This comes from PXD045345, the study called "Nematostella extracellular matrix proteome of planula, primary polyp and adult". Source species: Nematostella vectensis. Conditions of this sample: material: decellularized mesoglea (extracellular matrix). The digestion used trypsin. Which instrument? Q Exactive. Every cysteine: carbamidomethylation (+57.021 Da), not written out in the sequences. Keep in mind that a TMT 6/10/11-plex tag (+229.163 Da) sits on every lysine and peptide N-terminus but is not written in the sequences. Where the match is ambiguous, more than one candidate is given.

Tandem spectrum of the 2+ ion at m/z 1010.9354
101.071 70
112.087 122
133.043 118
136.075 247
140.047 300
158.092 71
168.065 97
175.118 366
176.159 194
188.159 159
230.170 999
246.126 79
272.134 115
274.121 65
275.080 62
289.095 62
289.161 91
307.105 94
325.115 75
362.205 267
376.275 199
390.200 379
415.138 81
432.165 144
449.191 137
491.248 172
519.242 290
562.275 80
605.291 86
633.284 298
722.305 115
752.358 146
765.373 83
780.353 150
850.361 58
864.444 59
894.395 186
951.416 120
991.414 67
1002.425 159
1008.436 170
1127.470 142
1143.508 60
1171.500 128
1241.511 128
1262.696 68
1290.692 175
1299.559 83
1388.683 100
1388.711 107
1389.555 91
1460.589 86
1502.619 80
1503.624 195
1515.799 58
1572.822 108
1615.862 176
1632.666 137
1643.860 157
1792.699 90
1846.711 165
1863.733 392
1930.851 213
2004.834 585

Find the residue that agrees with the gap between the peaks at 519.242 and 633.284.
A gap of 114.042 fits asparagine (N), residue mass 114.043.

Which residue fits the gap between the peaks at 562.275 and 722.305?
The step is 160.030; cysteine (C) with carbamidomethylation has residue mass 160.031 and matches it.

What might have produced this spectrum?
CENFNGGYQCICNR
Chance of being right: 0.99

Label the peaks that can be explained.
101.071 imm. Q
112.087 imm. R-NH3
133.043 imm. C(cam)
136.075 imm. Y
158.092 y1-NH3
175.118 y1
230.170 intact tag
246.126 int CI-CO
272.134 y2-NH3
274.121 int CI
275.080 int CN
289.095 int QC
289.161 y2
362.205 a1
390.200 b1
432.165 y3-NH3
449.191 y3
491.248 a2
519.242 b2
562.275 y4
605.291 a3
633.284 b3
722.305 y5
752.358 a4
780.353 b4
850.361 y6
894.395 b5
951.416 b6
991.414 b7-NH3
1002.425 precursor-NH3^2
1008.436 b7
1127.470 y9
1143.508 a8
1171.500 b8
1241.511 y10
1299.559 b9
1502.619 y12

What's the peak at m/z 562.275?
m/z 562.275 represents y4, namely the last 4 residues (ICNR), charge 1+.

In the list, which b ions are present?
b1, b2, b3, b4, b5, b6, b7, b8 and b9.

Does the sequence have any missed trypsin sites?
No site was missed.

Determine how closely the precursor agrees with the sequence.
The calculated value is m/z 1010.9349, and the resulting error is +0.5 ppm.